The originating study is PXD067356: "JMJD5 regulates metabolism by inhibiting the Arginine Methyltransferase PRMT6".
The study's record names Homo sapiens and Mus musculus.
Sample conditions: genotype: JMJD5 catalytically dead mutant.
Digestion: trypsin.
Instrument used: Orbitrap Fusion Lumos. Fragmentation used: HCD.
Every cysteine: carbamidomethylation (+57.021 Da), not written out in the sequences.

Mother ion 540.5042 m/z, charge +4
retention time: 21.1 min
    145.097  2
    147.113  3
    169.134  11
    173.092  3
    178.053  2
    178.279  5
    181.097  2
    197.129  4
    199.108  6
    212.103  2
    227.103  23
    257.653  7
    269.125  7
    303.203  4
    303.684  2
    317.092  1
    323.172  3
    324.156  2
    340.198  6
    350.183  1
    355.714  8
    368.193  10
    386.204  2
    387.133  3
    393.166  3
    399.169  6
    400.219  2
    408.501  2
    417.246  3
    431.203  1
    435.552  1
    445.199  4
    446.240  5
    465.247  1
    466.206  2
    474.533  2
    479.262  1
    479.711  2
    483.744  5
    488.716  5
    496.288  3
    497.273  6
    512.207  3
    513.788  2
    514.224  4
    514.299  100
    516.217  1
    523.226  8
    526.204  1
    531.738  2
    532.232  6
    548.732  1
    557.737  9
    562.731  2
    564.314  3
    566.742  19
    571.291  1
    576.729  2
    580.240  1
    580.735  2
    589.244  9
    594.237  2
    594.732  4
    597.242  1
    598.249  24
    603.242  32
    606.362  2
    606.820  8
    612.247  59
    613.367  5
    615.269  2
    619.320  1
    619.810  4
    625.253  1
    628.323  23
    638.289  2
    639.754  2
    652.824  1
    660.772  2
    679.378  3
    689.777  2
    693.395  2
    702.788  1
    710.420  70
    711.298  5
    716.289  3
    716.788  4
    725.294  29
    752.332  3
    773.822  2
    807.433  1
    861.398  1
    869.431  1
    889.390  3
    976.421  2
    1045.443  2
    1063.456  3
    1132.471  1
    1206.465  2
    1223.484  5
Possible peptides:
1) ATDNHVNHSSCPEPVPNGVK (prob. 0.99)
Modified residues: only the fixed ones
Chemical formula: C89H139N29O32S
Calculated mass: 2157.9862 Da
Intensity explained: 70%
Backbone bonds with an ion: 14 of 19
Organism: Homo sapiens
Measured neutral mass: 2157.988 Da
Peak annotations: 145.097 a2 | 147.113 y1 | 169.134 internal-PV-CO | 173.092 b2 | 197.129 internal-PV | 199.108 internal-PE-CO | 212.103 internal-PN | 227.103 internal-PE | 257.653 y5++ | 269.125 internal-PNG | 303.203 y3 | 324.156 internal-PEP | 355.714 y7++ | 368.193 internal-VPNG | 387.133 internal-CPE | 400.219 y4-NH3 | 408.501 b11+++ | 417.246 y4 | 445.199 b8++ | 465.247 internal-PVPNG | 466.206 internal-DNHV | 479.711 b9-H2O++ | 488.716 b9++ | 497.273 y5-NH3 | 514.299 y5 | 516.217 b14+++ | 523.226 b10-H2O++ | 532.232 b10++ | 564.314 internal-PVPNGV | 603.242 b11-H2O++ | 612.247 b11++ | 613.367 y6 | 638.289 b6 | 660.772 b12++ | 693.395 y7-NH3 | 710.420 y7 | 716.289 b13-H2O++ | 716.788 b13-NH3++ | 725.294 b13++ | 752.332 b7 | 773.822 b14++ | 861.398 a8 | 889.390 b8 | 976.421 b9 | 1045.443 b10-H2O | 1063.456 b10 | 1206.465 b11-NH3 | 1223.484 b11